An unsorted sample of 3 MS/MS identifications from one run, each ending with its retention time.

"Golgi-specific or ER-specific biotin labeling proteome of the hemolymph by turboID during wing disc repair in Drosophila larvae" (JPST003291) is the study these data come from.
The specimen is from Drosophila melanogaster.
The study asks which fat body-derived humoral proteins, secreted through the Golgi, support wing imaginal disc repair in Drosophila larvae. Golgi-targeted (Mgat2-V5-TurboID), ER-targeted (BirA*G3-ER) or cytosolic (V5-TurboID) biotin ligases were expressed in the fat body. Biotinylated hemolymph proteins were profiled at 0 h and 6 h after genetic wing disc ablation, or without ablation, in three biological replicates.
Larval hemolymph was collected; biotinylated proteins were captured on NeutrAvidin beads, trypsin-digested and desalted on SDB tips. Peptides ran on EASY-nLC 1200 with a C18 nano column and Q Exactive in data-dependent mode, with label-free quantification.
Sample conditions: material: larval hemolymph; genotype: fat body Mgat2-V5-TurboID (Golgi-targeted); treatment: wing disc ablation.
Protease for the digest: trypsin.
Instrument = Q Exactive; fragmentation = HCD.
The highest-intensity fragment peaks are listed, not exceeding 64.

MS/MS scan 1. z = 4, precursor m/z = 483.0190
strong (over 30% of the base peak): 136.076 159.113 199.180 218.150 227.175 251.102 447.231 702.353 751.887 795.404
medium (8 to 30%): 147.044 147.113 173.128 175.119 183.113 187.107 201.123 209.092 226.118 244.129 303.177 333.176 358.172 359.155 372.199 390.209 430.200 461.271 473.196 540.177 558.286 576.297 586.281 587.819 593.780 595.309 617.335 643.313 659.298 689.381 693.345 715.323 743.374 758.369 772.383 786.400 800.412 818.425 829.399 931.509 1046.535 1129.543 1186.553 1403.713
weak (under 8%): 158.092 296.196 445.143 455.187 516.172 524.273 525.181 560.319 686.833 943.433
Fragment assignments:
- y1+, 147.113
- y2+, 218.150
- y3+, 333.176
- y4+, 461.271
- y5+, 576.297
- y6+, 689.381
- y7+, 818.425
- y8+, 931.509
- y9+, 1046.535
- y10++, 587.819
- y13++, 702.353
- y14++, 751.887
- y15++, 795.404
- b2+, 227.175
- y2-NH3+, 201.123
- y5-H2O+, 558.286
- y7-H2O+, 800.412
- y13-H2O++, 693.345
- y14-NH3++, 743.374
- y15-H2O++, 786.400
- a2+, 199.180
- int(SV-CO), 159.113
- int(SV), 187.107
- int(DK), 244.129
- int(GGDK), 358.172
- int(DKD), 359.155
Candidate peptides:
1) ILLSVGGDKDIELDKDAK	99%
Eluted at 27.9 min

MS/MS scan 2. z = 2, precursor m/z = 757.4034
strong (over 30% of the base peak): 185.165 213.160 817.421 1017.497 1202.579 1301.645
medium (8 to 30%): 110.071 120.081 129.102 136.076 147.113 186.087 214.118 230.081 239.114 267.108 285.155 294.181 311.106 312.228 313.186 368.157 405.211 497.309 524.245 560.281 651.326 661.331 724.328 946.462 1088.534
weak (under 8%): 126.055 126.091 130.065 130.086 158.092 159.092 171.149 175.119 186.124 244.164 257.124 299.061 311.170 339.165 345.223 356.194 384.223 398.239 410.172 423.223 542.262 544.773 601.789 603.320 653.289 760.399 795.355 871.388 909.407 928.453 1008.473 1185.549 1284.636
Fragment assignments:
- y1+, 147.113
- y2+, 294.181
- y3+, 423.223
- y4+, 560.281
- y5+, 661.331
- y6+, 760.399
- y7+, 817.421
- y8+, 946.462
- y9+, 1017.497
- y10+, 1088.534
- y10++, 544.773
- y11+, 1202.579
- y11++, 601.789
- y12+, 1301.645
- y12++, 651.326
- b2+, 213.160
- b3+, 312.228
- b5+, 497.309
- y1-H2O+, 129.102
- y1-NH3+, 130.086
- y3-H2O+, 405.211
- y8-H2O+, 928.453
- y11-NH3+, 1185.549
- a2+, 185.165
- int(NA-CO), 158.092
- int(NA), 186.087
- int(VN-CO), 186.124
- int(VN), 214.118
- int(TH), 239.114
- int(NAA), 257.124
- int(HE), 267.108
- int(VNA), 285.155
- int(VVN), 313.186
- int(VNAA), 356.194
- int(THE), 368.157
- int(VVNA), 384.223
- immonium H, 110.071
- immonium F, 120.081
Candidate peptides:
1) IVVNAAEGVTHEFK	99%
Eluted at 25.3 min

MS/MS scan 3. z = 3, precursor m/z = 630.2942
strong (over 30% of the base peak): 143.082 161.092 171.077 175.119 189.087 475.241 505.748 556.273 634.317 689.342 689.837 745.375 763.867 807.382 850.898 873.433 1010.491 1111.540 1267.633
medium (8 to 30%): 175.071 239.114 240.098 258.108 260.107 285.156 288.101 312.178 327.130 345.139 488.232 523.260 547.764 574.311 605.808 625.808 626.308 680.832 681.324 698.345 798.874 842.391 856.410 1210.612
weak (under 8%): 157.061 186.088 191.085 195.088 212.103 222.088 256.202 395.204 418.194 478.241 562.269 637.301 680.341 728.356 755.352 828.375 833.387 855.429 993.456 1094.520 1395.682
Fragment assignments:
- y1+, 175.119
- y2+, 312.178
- y3+, 475.241
- y4+, 574.311
- y6+, 745.375
- y7+, 873.433
- y8+, 1010.491
- y8++, 505.748
- y9+, 1111.540
- y9++, 556.273
- y10+, 1210.612
- y10++, 605.808
- y11+, 1267.633
- y11++, 634.317
- y12+, 1395.682
- y12++, 698.345
- y13++, 763.867
- y14++, 807.382
- y15++, 850.898
- b2+, 189.087
- y7-NH3+, 856.410
- y8-NH3+, 993.456
- y9-NH3+, 1094.520
- y9-NH3++, 547.764
- y11-NH3++, 625.808
- y12-H2O++, 689.342
- y12-NH3++, 689.837
- y13-NH3++, 755.352
- y14-NH3++, 798.874
- y15-NH3++, 842.391
- b2-H2O+, 171.077
- b3-H2O+, 258.108
- b4-H2O+, 345.139
- a2+, 161.092
- int(SS-H2O), 157.061
- int(SS), 175.071
- int(QG), 186.088
- int(TH), 239.114
- int(MQ), 260.107
- int(QGV), 285.156
- int(GVTH), 395.204
- y11-NH3++ isotope, 626.308
Candidate peptides:
1) STSSMQGVTHQNGVYHR	99%
Eluted at 12.2 min